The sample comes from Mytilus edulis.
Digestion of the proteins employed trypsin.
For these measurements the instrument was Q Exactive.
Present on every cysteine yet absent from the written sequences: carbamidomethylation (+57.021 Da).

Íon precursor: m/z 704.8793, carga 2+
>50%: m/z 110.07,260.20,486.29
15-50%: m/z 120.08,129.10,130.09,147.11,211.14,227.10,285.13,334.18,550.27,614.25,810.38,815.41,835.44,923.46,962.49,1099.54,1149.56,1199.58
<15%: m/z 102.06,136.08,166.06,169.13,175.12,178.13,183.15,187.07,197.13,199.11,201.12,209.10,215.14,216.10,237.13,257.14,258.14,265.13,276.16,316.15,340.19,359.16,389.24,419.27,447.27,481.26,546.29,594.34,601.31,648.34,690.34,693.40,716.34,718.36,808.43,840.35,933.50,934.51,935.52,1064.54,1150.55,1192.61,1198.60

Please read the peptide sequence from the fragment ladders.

The precursor at m/z 704.8793 with charge 2+ has a neutral mass of 1407.744 Da.

y series | from C-terminus | start H2O + H+ (19.018):
y1 147.11: +128.09 = K
y2 260.20: +113.09 = L/I
y3 389.24: +129.04 = E
y4 486.29: +97.05 = P
y5 601.31: +115.02 = D
y6 716.34: +115.03 = D
y7 815.41: +99.07 = V
y8 962.49: +147.08 = F
y9 1099.54: +137.05 = H
y10 1198.60: +99.06 = V
From the final y ion to the whole peptide (MH+): 210.15 = a gap (could be L/I + P, in either order)

The b ions, taken from the N-terminus, build up from a proton (1.007):
b2 211.14: +210.13 = a gap (could be L/I + P, in either order)
b4 447.27: +236.13 = a gap (could be H + V, in either order)
b5 594.34: +147.07 = F
b6 693.40: +99.06 = V
b7 808.43: +115.03 = D
b8 923.46: +115.03 = D
b10 1149.56: +226.10 = a gap (could be E + P, in either order)
Remaining mass between the last b ion and MH+ - H2O: 241.18 = a gap (could be K + L/I, in either order)

What the steps support is <210.13>VHFVDDPELK; they leave the rest open. L stands for leucine or isoleucine, which have the same mass.

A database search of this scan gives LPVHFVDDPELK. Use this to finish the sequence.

LP accounts for the 210.13 gap (calc. 210.137).
Whole peptide: calculated 1407.740 Da, measured 1407.744.

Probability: 99%
Peak annotations:
486.29: y4
110.07: imm. H
260.20: y2
129.10: y1-H2O
120.08: imm. F
147.11: y1
923.46: b8
962.49: y8
130.09: y1-NH3
227.10: PE internal
550.27: y9 2+
211.14: b2
1099.54: y9
285.13: HF internal
1149.56: b10
815.41: y7
334.18: PVH internal
340.19: PEL internal
447.27: b4
594.34: b5
601.31: y5
183.15: a2
102.06: imm. E
169.13: PV-CO internal
237.13: VH internal
1198.60: y10
808.43: b7
257.14: HF-CO internal
419.27: a4
648.34: y11 2+
716.34: y6
197.13: PV internal
693.40: b6
481.26: PVHF internal
389.24: y3
199.11: PE-CO internal